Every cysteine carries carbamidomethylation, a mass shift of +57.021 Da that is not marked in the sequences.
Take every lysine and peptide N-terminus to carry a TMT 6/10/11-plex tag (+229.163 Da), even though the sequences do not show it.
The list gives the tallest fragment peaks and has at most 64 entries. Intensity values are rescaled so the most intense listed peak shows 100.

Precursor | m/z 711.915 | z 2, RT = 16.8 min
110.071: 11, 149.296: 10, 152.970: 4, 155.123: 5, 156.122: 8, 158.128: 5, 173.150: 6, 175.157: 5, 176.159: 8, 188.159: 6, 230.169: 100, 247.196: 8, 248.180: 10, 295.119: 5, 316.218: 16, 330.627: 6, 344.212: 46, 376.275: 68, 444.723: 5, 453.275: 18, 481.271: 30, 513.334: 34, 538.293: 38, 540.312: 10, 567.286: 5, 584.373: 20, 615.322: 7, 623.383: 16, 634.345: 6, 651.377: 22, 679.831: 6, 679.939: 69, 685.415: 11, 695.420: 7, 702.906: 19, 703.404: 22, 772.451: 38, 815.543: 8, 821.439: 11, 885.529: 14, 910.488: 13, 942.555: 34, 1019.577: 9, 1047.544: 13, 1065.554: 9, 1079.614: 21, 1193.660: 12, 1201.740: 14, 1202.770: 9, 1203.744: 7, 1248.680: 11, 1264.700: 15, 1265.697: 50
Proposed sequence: NHGISTAHK
ID confidence: firm
Modified residues: only the fixed ones
Calculated monoisotopic mass: 1421.8145 Da
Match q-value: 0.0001
Neutral mass: 1421.815 Da
Labelled peaks: 230.17 = tag ion, 376.28 = y1+, 344.21 = b1+, 772.45 = y5+, 538.29 = b3+, 942.56 = y7+, 513.33 = y2+, 481.27 = b2+, 703.40 = precursor-NH3++, 651.38 = b4+, 1079.61 = y8+, 584.37 = y3+, 702.91 = precursor-H2O++, 453.28 = a2+, 316.22 = a1+, 623.38 = a4+, 885.53 = y6+, 1047.54 = b8+, 910.49 = b7+, 821.44 = b6-H2O+, 685.42 = y4+, 110.07 = imm(H), 540.31 = y8++, 634.35 = b4-NH3+

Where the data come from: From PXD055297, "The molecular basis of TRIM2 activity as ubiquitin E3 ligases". The study's record names Homo sapiens and Mus musculus. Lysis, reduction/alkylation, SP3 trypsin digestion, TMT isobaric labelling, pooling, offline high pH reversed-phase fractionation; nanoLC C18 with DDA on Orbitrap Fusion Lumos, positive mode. Experimental condition: method: TMT isobaric labelling, high pH reversed-phase fractionation, nanoLC-MS/MS DDA; fraction: fraction 11. Protease used: trypsin. Fragment ions were generated by HCD.